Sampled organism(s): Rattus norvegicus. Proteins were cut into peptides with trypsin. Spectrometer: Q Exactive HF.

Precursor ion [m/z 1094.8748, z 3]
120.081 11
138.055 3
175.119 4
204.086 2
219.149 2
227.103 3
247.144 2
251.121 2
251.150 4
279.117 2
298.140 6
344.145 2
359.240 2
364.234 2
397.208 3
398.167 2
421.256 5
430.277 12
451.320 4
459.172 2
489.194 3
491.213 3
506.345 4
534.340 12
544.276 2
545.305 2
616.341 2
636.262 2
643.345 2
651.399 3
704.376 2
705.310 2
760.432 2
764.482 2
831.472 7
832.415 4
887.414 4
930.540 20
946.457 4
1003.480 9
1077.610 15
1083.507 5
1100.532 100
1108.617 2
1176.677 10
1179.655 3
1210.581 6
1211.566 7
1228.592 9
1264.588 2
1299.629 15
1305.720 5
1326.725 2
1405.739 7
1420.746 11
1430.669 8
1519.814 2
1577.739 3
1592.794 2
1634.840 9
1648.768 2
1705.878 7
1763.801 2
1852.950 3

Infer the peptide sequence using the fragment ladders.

With a charge of 3+, the precursor at m/z 1094.8748 amounts to 3281.603 Da as a neutral molecule.

y ions: C-terminus first, starting mass water plus a proton (19.018):
y1 175.119: +156.101 = R
y3 359.240: +184.121 = a gap that fits A + L/I (order open)
y4 430.277: +71.037 = A
y5 545.305: +115.028 = D
y6 616.341: +71.036 = A
y8 832.415: +216.074 = a gap that fits D + T, or E + S (order open)
y9 946.457: +114.042 = N
y10 1003.480: +57.023 = G
y11 1100.532: +97.052 = P
y12 1228.592: +128.060 = Q
y13 1299.629: +71.037 = A
y14 1430.669: +131.040 = M
y15 1577.739: +147.070 = F
y16 1648.768: +71.029 = A
y17 1763.801: +115.033 = D
Mass difference, last y ion to MH+: 1518.81 = an unassigned stretch

b-ion ladder, read starting at the N-terminus, from a single proton (1.007):
b2 251.150: +250.143 = a gap that fits H + L/I (order open)
b3 364.234: +113.084 = L/I
b4 421.256: +57.022 = G
b5 534.340: +113.084 = L/I
b7 760.432: +226.092 = a gap that fits E + P (order open)
b8 831.472: +71.040 = A
b9 930.540: +99.068 = V
b10 1077.610: +147.070 = F
b11 1176.677: +99.067 = V
b12 1305.720: +129.043 = E
b13 1420.746: +115.026 = D
b14 1519.814: +99.068 = V
b15 1634.840: +115.026 = D
b16 1705.878: +71.038 = A
b17 1852.950: +147.072 = F

These singly charged ions give only part of the sequence: {250.143}LGL{226.092}AVFVEDVDAFMAQPGN{216.074}ADA{184.121}R. L is written for L/I.

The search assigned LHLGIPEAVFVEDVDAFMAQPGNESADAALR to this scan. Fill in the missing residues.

The gap of 250.143 is LH, calculated 250.143.
The gap of 226.092 is PE, calculated 226.095.
The gap of 216.074 is ES, calculated 216.075.
The gap of 184.121 is AL, calculated 184.121.
The whole peptide comes to 3281.603 Da, against 3281.603 measured.

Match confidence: very high, 99%
Matched peaks:
120.08: imm F
175.12: y1
219.15: VF-CO internal
227.10: PE internal
247.14: VF internal
251.12: FM-CO internal
251.15: b2
279.12: FM internal
298.14: PEA internal
344.15: VED internal
359.24: y3
364.23: b3
397.21: GIPE internal
398.17: PGNE internal
421.26: b4
430.28: y4
459.17: EDVD internal
491.21: FVED internal
506.35: a5
534.34: b5
544.28: PEAVF internal
545.31: y5
616.34: y6
643.35: PEAVFV internal
760.43: b7
831.47: b8
832.42: y8
930.54: b9
946.46: y9
1003.48: y10
1077.61: b10
1083.51: y11-NH3
1100.53: y11
1176.68: b11
1210.58: y12-H2O
1211.57: y12-NH3
1228.59: y12
1299.63: y13
1305.72: b12
1420.75: b13
1430.67: y14
1519.81: b14
1577.74: y15
1634.84: b15
1648.77: y16
1705.88: b16
1763.80: y17
1852.95: b17